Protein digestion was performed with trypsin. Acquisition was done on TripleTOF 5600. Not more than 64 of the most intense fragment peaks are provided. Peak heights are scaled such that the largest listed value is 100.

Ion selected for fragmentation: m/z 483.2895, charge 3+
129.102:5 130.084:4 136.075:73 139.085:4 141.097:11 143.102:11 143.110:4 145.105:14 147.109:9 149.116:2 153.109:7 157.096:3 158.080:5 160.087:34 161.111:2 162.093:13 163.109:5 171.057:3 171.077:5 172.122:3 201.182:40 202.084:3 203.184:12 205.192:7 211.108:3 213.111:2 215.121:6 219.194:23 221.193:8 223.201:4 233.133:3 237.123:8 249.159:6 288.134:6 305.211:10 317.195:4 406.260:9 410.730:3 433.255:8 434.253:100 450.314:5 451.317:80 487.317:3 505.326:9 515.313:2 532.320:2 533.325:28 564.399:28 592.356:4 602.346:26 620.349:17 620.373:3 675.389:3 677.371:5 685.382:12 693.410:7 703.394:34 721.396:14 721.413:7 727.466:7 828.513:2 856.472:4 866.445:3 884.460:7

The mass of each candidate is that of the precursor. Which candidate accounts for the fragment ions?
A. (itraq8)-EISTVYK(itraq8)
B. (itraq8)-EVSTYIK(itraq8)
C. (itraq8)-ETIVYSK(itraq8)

Answer: B ((itraq8)-EVSTYIK(itraq8)). b and y ions matched: 2 for A, 9 for B and 2 for C.

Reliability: high, 99%
Annotation: imm. Y (136.075) | whole tag (305.211) | a1 (406.260) | b1 (434.253) | y1 (451.317) | a2 (505.326) | b2-18 (515.313) | b2 (533.325) | y2 (564.399) | a3 (592.356) | b3-18 (602.346) | b3 (620.349) | a4 (693.410) | b4-18 (703.394) | b4 (721.396) | y3 (727.466) | y4 (828.513) | a5 (856.472) | b5-18 (866.445) | b5 (884.460)